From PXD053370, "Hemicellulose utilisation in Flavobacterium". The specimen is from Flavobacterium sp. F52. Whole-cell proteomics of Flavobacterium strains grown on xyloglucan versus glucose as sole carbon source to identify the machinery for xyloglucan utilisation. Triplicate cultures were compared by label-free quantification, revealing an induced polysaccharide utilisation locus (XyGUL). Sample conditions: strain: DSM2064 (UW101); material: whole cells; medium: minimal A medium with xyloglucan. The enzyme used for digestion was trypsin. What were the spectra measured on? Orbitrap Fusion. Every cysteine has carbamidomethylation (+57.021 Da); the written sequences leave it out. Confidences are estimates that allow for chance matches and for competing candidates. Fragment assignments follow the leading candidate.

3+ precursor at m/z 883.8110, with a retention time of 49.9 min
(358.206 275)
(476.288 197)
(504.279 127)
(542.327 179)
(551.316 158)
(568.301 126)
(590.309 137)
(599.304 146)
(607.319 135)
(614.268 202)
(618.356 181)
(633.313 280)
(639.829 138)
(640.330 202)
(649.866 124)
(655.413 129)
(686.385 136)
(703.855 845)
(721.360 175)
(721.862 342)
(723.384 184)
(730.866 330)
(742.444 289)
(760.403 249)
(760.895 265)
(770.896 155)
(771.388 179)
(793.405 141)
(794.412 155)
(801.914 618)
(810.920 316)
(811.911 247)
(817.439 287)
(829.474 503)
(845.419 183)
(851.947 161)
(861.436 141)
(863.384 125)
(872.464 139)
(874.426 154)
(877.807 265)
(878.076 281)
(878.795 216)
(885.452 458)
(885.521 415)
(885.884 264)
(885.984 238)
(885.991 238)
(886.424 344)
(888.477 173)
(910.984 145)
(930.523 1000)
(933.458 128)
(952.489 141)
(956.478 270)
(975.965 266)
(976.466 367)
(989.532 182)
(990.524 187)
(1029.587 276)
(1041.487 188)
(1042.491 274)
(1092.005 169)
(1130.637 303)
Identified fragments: 358.206 y3, 542.327 y5, 655.413 y6, 742.444 y7, 829.474 y8, 930.523 y9, 1029.587 y10, 1130.637 y11, 686.385 y13^2, 504.279 b5, 639.829 b11^2, 703.855 b12^2, 760.403 b13^2, 810.920 b14^2, 910.984 b16^2, 801.914 b14-H2O^2, 851.947 b15-NH3^2, 476.288 a5, 877.807 prec-H2O^3, 640.330 b11^2 iso1
Proposed peptide: GGLYLFDRDIQQLTVTSSIAINPK
How sure: 90%
Alternative assignments: none
Mods: none; Mass error: -2.3 ppm; Bonds covered: 11 of 23; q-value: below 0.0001; Protein: Ferritin (ftnA_1, A0A1G5C9Q7); Position in protein: 149-172; Precursor neutral mass: 2648.411 Da